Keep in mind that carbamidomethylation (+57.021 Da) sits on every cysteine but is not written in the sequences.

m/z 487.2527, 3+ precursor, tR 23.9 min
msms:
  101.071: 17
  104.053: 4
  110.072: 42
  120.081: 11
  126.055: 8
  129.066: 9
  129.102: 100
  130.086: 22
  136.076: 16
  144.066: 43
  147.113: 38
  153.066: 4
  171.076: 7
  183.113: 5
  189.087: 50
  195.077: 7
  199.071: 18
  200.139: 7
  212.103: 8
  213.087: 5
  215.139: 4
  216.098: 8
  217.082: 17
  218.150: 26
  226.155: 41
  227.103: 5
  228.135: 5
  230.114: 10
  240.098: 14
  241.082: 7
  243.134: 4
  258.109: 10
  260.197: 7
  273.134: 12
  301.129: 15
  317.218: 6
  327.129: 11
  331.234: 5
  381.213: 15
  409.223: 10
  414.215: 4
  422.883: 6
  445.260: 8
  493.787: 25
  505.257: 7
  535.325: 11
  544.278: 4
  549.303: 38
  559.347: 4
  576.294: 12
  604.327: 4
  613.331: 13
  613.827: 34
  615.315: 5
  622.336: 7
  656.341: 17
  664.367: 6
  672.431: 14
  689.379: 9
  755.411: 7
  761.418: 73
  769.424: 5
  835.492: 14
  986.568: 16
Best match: DTQEPKPEGFLAK
How sure: confident
Modified residues: none
Calculated monoisotopic mass: 1458.7355 Da
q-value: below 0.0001
Source protein: NADH dehydrogenase [ubiquinone] 1 alpha subcomplex subunit 6 (NEZAVI_LOCUS10528, A0A9P0HG96)
Protein's organism: Nezara viridula
Observed mass: 1458.736 Da
Stretches of unproven order: D1-T2, Q3-E4, G9-F10
Assignments: 101.071: imm. Q, 120.081: imm. F, 129.102: y1-H2O, 130.086: y1-NH3, 147.113: y1, 189.087: a2, 199.071: b2-H2O, 200.139: y2-H2O, 212.103: internal-TQ-H2O, 217.082: b2, 218.150: y2, 226.155: internal-PK, 227.103: internal-EP, 230.114: internal-TQ, 240.098: internal-QE-H2O, 258.109: internal-QE, 327.129: b3-H2O, 331.234: y3, 381.213: y7 2+, 445.260: y8 2+, 493.787: y9 2+, 535.325: y5, 544.278: internal-PEGFL, 549.303: y10-H2O 2+, 613.331: y11-H2O 2+, 613.827: y11-NH3 2+, 615.315: internal-PEGFLA, 622.336: y11 2+, 656.341: internal-PKPEGF, 664.367: y6, 761.418: y7, 986.568: y9

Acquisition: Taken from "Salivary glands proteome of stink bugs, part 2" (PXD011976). Species: Nezara viridula. The sample: material: salivary glands; sex and stage: mature female; extract: soluble protein extract, trypsin digest. The protein sample was treated with trypsin for digestion. Analysis was carried out on Q Exactive Plus.